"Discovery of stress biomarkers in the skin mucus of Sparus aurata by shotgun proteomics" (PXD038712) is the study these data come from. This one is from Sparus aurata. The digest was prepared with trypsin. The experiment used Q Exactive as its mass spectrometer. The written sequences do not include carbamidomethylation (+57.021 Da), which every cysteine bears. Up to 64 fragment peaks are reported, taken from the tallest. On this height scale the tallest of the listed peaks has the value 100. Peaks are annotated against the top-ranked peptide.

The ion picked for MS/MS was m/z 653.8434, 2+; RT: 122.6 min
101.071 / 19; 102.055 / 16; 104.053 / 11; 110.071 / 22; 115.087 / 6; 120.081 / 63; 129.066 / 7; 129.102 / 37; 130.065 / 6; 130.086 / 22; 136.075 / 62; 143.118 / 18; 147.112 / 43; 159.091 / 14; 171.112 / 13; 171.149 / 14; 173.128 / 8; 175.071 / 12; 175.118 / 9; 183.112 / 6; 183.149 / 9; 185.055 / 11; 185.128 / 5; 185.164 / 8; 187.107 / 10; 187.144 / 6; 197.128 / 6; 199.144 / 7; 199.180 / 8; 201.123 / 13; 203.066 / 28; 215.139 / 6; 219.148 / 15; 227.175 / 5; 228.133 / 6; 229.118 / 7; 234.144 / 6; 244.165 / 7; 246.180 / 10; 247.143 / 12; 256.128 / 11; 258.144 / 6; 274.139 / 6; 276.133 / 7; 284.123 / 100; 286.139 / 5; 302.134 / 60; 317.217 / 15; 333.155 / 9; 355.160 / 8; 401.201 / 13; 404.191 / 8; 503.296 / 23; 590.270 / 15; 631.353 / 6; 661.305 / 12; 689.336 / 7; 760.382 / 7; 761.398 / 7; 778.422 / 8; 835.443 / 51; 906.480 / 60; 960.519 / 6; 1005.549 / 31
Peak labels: 101.07 -> imm Q, 120.08 -> imm F, 129.07 -> internal-AG, 129.10 -> y1-H2O, 130.09 -> y1-NH3, 143.12 -> internal-VA-CO, 147.11 -> y1, 159.09 -> imm W, 171.11 -> internal-VA, 171.15 -> internal-VV-CO, 175.07 -> a2, 185.06 -> b2-H2O, 187.11 -> internal-SV, 199.14 -> internal-VV, 203.07 -> b2, 228.13 -> internal-VAG, 246.18 -> y2, 274.14 -> a3, 276.13 -> internal-FQ, 284.12 -> b3-H2O, 302.13 -> b3, 317.22 -> y3, 333.16 -> internal-GFQ, 401.20 -> b4, 404.19 -> internal-AGFQ, 503.30 -> y4, 631.35 -> y5, 761.40 -> y6-NH3, 778.42 -> y6, 835.44 -> y7, 906.48 -> y8, 1005.55 -> y9
Rank 1: DSVVAGFQWAVK
Reliability: 99%
Not ruled out: none in contention
Modifications: none; Mass error: +0.4 ppm; Share of listed intensity explained: 69%; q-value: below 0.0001; Order not fixed by the main ion series: D1-S2